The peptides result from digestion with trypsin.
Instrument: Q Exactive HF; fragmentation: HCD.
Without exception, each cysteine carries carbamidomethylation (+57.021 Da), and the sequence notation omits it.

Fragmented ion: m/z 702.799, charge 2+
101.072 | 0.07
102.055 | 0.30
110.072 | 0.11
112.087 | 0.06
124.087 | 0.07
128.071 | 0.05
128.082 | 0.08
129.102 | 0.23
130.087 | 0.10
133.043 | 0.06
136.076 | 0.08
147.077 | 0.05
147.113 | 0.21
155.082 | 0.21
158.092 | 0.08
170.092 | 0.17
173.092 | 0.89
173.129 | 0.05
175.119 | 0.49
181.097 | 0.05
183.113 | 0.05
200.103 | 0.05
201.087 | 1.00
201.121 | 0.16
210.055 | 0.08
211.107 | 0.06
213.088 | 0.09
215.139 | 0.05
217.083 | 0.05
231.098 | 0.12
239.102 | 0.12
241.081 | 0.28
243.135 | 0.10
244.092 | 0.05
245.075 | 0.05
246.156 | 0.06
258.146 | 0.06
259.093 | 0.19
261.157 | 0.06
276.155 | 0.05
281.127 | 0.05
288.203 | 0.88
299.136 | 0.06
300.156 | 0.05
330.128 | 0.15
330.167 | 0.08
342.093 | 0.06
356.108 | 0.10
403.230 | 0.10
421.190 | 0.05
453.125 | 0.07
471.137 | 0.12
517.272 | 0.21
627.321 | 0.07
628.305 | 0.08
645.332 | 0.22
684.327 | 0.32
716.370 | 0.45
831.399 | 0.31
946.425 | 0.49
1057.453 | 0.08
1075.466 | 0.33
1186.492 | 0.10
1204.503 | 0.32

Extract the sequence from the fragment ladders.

With a charge of 2+, the precursor at m/z 702.799 amounts to 1403.583 Da as a neutral molecule.

y ladder as read from the C-terminus, with water plus a proton (19.018) as the base:
y1 175.119: +156.101 = R
y2 288.203: +113.084 = L/I
y3 403.230: +115.027 = D
y4 517.272: +114.042 = N
y5 645.332: +128.060 = Q
y6 716.370: +71.038 = A
y7 831.399: +115.029 = D
y8 946.425: +115.026 = D
y9 1075.466: +129.041 = E
y10 1204.503: +129.037 = E
Last y ion to whole peptide (MH+): 200.09 = a gap that could be A + E

b series | from N-terminus | start H+ (1.007):
b2 201.087: +200.080 = a gap that could be A + E
b3 330.128: +129.041 = E

Combined: (200.080 Da)EEDDAQNDLR. These steps give only the mass of each gap. Read L as L or I.

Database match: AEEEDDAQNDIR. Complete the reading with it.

200.080 = AE (calculated 200.080)
The peptide's calculated mass is 1403.580 Da.

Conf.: very high
Interpreted peaks:
* 101.072 = imm. Q
* 102.055 = imm. E
* 112.087 = imm. R-NH3
* 158.092 = y1-NH3
* 173.092 = a2
* 175.119 = y1
* 200.103 = internal AQ
* 201.087 = b2
* 217.083 = internal ED-CO
* 231.098 = internal EE-CO
* 241.081 = internal EE-H2O
* 245.075 = internal ED
* 259.093 = internal EE
* 288.203 = y2
* 330.128 = b3
* 403.230 = y3
* 517.272 = y4
* 627.321 = y5-H2O
* 628.305 = y5-NH3
* 645.332 = y5
* 716.370 = y6
* 831.399 = y7
* 946.425 = y8
* 1057.453 = y9-H2O
* 1075.466 = y9
* 1186.492 = y10-H2O
* 1204.503 = y10